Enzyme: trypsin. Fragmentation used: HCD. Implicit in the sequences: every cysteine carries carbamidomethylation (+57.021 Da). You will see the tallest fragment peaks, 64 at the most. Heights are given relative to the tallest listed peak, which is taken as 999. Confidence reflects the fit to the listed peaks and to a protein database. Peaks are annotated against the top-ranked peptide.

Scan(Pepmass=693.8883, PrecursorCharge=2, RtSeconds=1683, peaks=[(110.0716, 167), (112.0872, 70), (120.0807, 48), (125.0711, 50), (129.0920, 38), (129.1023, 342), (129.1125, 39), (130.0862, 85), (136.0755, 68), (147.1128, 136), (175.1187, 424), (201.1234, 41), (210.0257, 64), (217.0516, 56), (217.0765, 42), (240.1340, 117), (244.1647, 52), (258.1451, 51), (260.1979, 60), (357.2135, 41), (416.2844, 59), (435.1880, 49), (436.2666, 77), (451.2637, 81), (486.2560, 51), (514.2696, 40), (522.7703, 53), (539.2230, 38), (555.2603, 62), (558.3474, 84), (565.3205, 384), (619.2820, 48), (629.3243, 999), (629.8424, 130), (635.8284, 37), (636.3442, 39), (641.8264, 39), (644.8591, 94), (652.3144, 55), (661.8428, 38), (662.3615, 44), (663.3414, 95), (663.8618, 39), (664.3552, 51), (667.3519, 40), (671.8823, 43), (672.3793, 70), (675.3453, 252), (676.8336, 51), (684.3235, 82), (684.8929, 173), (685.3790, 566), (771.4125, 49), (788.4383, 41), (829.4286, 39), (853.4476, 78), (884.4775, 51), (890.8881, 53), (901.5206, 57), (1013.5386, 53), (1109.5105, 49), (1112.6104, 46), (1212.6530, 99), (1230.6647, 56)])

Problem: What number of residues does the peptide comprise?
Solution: A total of 11 residues.

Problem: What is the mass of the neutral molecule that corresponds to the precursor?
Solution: With 1.00728 as the proton mass, (m/z − 1.00728) × 2 = 1385.762 Da.

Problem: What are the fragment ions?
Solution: 175.1187 (y1), 558.3474 (y4), 788.4383 (y6), 901.5206 (y7), 451.2637 (y7^2), 565.3205 (y9^2), 629.8424 (y10^2), 258.1451 (b2), 357.2135 (b3), 486.2560 (b4), 829.4286 (b7), 1212.6530 (b10), 771.4125 (y6-NH3), 1013.5386 (y8-NH3), 1112.6104 (y9-NH3), 240.1340 (b2-H2O), 685.3790 (precursor-NH3^2), 112.0872 (imm R-NH3), 129.1125 (imm R)

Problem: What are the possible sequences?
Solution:
1) KEVELTEINRR: 99%

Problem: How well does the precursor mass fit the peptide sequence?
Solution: A theoretical m/z of 693.8886 puts the error at -0.5 ppm.

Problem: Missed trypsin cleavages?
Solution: No cut occurred after K1 and R10, so the count is 2.

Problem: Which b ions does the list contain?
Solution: b2, b3, b4, b7 and b10.

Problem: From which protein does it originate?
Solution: 1-phosphatidylinositol 4,5-bisphosphate phosphodiesterase beta-3 (Plcb3, P51432), residues 1117 to 1127.